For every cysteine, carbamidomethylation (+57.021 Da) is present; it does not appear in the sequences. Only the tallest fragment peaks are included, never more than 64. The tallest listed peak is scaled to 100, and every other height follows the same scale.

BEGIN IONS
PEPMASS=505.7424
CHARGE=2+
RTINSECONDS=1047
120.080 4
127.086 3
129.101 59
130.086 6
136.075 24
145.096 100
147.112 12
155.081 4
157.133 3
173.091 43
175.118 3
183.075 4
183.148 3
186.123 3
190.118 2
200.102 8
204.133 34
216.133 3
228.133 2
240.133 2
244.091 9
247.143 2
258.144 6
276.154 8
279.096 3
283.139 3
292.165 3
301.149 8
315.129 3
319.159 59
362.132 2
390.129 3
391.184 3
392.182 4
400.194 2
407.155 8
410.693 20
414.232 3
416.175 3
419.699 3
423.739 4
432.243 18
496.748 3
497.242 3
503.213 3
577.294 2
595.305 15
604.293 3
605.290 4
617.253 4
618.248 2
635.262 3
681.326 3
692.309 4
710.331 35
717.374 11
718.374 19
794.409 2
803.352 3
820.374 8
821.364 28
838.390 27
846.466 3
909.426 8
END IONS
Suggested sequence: TAQDYLN[+0.9840]GK (0.99)
Modified residues: deamidation on N7; Chemical formula: C43H67N11O17; Mass error: -1.4 ppm; Backbone bonds with an ion: 8 of 8; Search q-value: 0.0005; Protein: 26S proteasome non-ATPase regulatory subunit 13 (rpn-9, Q22253); Protein positions: 2-10; Taxon: Caenorhabditis elegans; Precursor neutral mass: 1009.470 Da
What each peak is:
  129.101 y1-H2O
  130.086 y1-NH3
  136.075 immonium Y
  145.096 a2
  147.112 y1
  155.081 b2-H2O
  173.091 b2
  186.123 y2-H2O
  200.102 internal AQ
  204.133 y2
  244.091 internal QD
  279.096 internal DY
  283.139 b3-H2O
  301.149 b3
  315.129 internal AQD
  319.159 y3
  392.182 internal DYL
  407.155 internal QDY
  410.693 y7-H2O++
  414.232 y4-H2O
  416.175 b4
  419.699 y7++
  432.243 y4
  595.305 y5
  710.331 y6
  820.374 y7-H2O
  821.364 y7-NH3
  838.390 y7
  909.426 y8

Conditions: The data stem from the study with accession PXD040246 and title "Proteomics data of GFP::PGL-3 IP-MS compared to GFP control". The analysed material came from Caenorhabditis elegans. Recorded for this sample: material: embryos; treatment: heat stress (26 °C); extract: GFP-Trap immunoprecipitation. The protein sample was treated with trypsin for digestion. Recorded with HCD fragmentation (instrument: Orbitrap Exploris 480).